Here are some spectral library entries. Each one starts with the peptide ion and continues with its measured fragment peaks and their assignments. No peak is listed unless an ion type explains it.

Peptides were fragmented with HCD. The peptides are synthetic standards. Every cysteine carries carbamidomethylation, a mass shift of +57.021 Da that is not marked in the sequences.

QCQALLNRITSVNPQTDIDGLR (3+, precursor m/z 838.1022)
pic 101.071 / 9.1 a1+
pic 158.092 / 7.5 y1-NH3+
pic 175.119 / 33.2 y1+
pic 226.119 / 16.8 int PQ
pic 271.085 / 13.0 b2-H2O+
pic 272.069 / 15.2 b2-NH3+
pic 289.097 / 16.5 b2+
pic 345.224 / 100.0 y3+
pic 399.146 / 7.8 b3-H2O+
pic 400.128 / 33.7 b3-NH3+
pic 442.192 / 8.9 int PQTD
pic 460.251 / 8.6 y4+
pic 471.164 / 30.2 b4-NH3+
pic 573.335 / 40.4 y5+
pic 584.249 / 9.5 b5-NH3+
pic 688.366 / 11.4 y6+
pic 789.409 / 31.3 y7+
pic 917.475 / 10.6 y8+
pic 956.519 / 7.9 y17++
pic 967.476 / 8.9 b8-NH3+
pic 1014.522 / 45.9 y9+
pic 1048.575 / 10.9 y19++
pic 1128.554 / 13.9 y10+
Chance of being right: 99%